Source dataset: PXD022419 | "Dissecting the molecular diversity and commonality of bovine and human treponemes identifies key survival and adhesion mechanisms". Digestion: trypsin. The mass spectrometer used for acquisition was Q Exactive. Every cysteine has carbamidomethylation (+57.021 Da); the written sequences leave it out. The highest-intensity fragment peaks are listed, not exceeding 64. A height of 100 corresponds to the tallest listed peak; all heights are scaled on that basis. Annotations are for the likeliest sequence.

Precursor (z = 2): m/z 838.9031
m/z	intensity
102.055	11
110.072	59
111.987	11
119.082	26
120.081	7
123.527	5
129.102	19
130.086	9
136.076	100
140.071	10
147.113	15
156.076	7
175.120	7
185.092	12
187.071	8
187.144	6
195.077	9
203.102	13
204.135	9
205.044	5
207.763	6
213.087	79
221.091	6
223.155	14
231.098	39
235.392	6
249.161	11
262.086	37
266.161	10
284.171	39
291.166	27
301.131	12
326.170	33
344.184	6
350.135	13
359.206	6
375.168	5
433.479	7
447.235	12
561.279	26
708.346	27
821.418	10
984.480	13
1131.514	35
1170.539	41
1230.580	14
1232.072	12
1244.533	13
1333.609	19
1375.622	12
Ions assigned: y1 (147.11), y2 (284.17), y3 (447.24), y4 (561.28), y5 (708.35), y6 (821.42), y7 (984.48), y9 (1170.54), y10 (1333.61), b2 (231.10), b3 (344.18), b10 (1230.58), y1-H2O (129.10), y1-NH3 (130.09), y2-H2O (266.16), b2-H2O (213.09), b3-H2O (326.17), b11-H2O (1375.62), a1 (102.06), a2 (203.10), int GE (187.07), int YG (221.09), int YH (301.13), int YGE (350.14), imm. H (110.07), imm. F (120.08), imm. Y (136.08)
Candidates:
#1 ETIYGEYIFNYHK - near certain, 99%
PTMs: none | Molecular formula: C80H109N17O23 | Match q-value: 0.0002 | Observed mass: 1675.792 Da | Order not fixed by the main ion series: E1-T2, G5-E6